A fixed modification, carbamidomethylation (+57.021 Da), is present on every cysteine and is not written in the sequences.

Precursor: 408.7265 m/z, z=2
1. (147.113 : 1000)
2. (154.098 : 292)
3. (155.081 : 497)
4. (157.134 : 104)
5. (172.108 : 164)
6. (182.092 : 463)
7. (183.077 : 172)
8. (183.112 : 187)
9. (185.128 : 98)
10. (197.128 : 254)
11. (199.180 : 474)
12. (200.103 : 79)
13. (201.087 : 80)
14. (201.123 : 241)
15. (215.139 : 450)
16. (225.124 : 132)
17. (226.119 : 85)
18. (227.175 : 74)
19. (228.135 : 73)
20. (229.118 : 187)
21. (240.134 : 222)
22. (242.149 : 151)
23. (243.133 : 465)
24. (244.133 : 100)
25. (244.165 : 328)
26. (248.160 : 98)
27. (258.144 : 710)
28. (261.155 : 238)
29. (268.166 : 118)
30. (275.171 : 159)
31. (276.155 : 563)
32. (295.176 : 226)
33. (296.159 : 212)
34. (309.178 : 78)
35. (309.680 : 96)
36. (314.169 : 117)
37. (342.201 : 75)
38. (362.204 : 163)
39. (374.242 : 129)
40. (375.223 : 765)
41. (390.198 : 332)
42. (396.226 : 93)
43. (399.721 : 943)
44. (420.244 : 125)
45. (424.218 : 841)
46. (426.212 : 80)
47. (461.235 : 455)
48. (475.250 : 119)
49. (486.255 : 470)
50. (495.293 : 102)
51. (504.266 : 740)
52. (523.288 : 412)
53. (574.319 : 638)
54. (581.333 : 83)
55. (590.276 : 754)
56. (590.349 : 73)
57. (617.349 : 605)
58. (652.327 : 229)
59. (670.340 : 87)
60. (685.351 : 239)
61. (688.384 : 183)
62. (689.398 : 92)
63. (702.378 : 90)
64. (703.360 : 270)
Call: QALEVEK
Match probability: 0.90
Modified residues: none | Formula: C35H61N9O13 | Theoretical neutral mass: 815.4389 Da | Error: -0.5 ppm | Cleavages seen: 6 of 6 | Observed mass: 815.438 Da | Order not fixed by the main ion series: none
Labelled peaks:
147.113	y1
157.134	internal-AL-CO
172.108	a2
182.092	b2-H2O
183.077	b2-NH3
185.128	internal-AL
200.103	b2
201.123	internal-EV-CO
215.139	internal-LE-CO
225.124	internal-LE-H2O
229.118	internal-EV
243.133	internal-LE
258.144	y2-H2O
276.155	y2
295.176	b3-H2O
296.159	b3-NH3
309.178	y5^2+
314.169	internal-ALE
375.223	y3
399.721	p-H2O^2+
424.218	b4-H2O
486.255	y4-H2O
504.266	y4
523.288	b5-H2O
617.349	y5
652.327	b6-H2O
670.340	b6
688.384	y6
Probably co-isolated: LLDGSSPK (2+), giving b2 227.175, y2 244.165, b3 342.201, y5 475.250, y6 590.276, y7 703.360

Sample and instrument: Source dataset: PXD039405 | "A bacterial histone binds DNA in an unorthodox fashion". Experimental condition: organism: Bdellovibrio bacteriovorus; material: cells; extract: whole cell extract; method: Q Exactive, HCD, 120 min gradient. The digestion used trypsin. The fragmentation method was HCD.